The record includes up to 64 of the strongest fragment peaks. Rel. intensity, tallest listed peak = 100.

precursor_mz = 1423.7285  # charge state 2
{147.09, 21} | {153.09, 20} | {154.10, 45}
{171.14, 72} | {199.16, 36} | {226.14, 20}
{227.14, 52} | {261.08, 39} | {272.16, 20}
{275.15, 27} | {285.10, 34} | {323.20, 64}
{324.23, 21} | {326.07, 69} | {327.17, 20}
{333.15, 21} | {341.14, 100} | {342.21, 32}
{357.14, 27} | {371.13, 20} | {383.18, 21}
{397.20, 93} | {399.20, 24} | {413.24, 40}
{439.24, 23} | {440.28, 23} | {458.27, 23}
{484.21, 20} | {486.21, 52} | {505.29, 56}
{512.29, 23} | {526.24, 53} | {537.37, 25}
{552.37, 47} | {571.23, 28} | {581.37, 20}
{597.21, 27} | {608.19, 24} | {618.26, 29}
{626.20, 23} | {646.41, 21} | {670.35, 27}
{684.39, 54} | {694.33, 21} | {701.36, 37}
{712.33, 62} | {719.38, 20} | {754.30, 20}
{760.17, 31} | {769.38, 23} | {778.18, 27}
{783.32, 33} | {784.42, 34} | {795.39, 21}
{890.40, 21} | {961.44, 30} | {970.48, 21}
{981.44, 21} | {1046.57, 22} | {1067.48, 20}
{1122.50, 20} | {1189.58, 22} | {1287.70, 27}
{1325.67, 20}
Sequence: IIVAEADAVNFAC[Carbamidomethyl]NAVNINQTIIMNK
Est. probability: 99%
Alternative assignments: none close
PTMs: carbamidomethylation on C13; Monoisotopic mass: 2845.4466 Da; Mass error: -1.5 ppm; Matched intensity: 34%; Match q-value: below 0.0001; Protein match: ornithine cyclodeaminase (Tery_4659, Q10VU6); Precursor neutral mass: 2845.442 Da; Order taken from the database: V9-A15, V16-I18, N19-Q20, I23-M24
Identified fragments: y1 = 147.09; a2 = 199.16; b2 = 227.14; y2 = 261.08; b3 = 326.07; b4 = 397.20; y4 = 505.29; b5 = 526.24; b6 = 597.21; y5 = 618.26; b7-H2O = 694.33; y6-H2O = 701.36; b7 = 712.33; y6 = 719.38; b8 = 783.32; y8 = 961.44; y11 = 1287.70

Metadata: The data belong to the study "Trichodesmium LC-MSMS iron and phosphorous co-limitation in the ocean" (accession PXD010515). The sample under study is from Trichodesmium erythraeum IMS101. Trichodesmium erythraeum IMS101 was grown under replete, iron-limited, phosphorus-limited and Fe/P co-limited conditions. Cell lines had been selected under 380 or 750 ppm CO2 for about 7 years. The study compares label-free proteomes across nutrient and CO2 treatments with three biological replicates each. Conditions of this sample: strain: IMS101. The sample was digested using trypsin. The spectra were recorded on Orbitrap Fusion. MS2 resolution: low (0.5 m/z tolerance).